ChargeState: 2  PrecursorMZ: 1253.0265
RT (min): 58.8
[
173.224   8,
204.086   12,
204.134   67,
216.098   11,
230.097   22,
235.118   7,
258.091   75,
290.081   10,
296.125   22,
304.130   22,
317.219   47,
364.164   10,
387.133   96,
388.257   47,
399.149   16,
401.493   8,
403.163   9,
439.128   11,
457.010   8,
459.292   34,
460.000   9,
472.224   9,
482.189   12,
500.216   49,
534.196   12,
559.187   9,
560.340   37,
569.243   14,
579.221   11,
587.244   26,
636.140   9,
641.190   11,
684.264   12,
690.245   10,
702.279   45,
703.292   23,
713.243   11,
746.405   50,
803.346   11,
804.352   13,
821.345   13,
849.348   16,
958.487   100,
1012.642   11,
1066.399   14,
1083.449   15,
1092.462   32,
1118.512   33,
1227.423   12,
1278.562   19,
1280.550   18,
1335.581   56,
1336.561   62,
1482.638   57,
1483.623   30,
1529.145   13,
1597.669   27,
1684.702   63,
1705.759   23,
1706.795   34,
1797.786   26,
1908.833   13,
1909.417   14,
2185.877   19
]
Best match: SSFPC[+57.0215]ELSDFGC[+57.0215]C[+57.0215]PDGETAALGK
Chance of being right: 0.99
Modifications: carbamidomethylation on C5, carbamidomethylation on C12 and carbamidomethylation on C13
Chemical formula: C104H157N27O39S3
Precursor error: +3.6 ppm
Explained intensity: 68%
Neutral mass: 2504.038 Da
Order not shown by the fragments: S1-F3, P4-C5, P14-D15, G16-E17, G22-K23
Labelled peaks: 204.134 -> y2 | 230.097 -> internal PC[+57.0215]-CO | 258.091 -> internal PC[+57.0215] | 290.081 -> internal C[+57.0215]E | 304.130 -> b3-H2O | 317.219 -> y3 | 387.133 -> internal PC[+57.0215]E | 388.257 -> y4 | 399.149 -> internal PDGE | 403.163 -> internal C[+57.0215]EL | 459.292 -> y5 | 500.216 -> internal PC[+57.0215]EL | 560.340 -> y6 | 579.221 -> b5 | 690.245 -> b6-H2O | 702.279 -> internal PC[+57.0215]ELSD | 746.405 -> y8 | 803.346 -> b7-H2O | 821.345 -> b7 | 958.487 -> y10 | 1083.449 -> y20-H2O^2 | 1092.462 -> y20^2 | 1118.512 -> y11 | 1278.562 -> y12 | 1335.581 -> y13 | 1482.638 -> y14 | 1597.669 -> y15 | 1684.702 -> y16 | 1797.786 -> y17 | 1908.833 -> y18-H2O

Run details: The peptides result from digestion with trypsin. Fragmentation was done with HCD.